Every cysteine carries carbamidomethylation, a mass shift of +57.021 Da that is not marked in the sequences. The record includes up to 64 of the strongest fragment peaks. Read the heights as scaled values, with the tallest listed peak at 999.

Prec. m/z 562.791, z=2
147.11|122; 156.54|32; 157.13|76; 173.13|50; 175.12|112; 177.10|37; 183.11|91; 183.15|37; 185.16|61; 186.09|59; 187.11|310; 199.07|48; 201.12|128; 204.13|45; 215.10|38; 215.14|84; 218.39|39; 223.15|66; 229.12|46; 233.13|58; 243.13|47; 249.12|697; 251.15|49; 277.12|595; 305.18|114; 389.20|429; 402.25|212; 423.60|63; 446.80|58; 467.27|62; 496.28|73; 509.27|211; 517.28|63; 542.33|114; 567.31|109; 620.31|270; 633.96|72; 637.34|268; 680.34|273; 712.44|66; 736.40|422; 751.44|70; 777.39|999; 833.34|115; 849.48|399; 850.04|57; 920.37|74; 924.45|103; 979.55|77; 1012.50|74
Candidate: LSFPYDNLR, 0.99
Modifications: none
Calculated mass: 1123.5662 Da
Share of listed intensity explained: 32%
Bonds covered: 6 of 8
Observed mass: 1123.567 Da
Order not fixed by the main ion series: L1-S2, N7-L8
Annotated peaks:
777.39 y6
389.20 y6^2
680.34 y5
402.25 y3
201.12 b2
175.12 y1
924.45 y7
183.11 b2-H2O
517.28 y4
173.13 a2

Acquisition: Conditions of this sample: organism: Bdellovibrio bacteriovorus; material: cells; extract: whole cell extract; method: Q Exactive, HCD, 120 min gradient. Proteins were subjected to digestion with trypsin. Ions fragmented via HCD.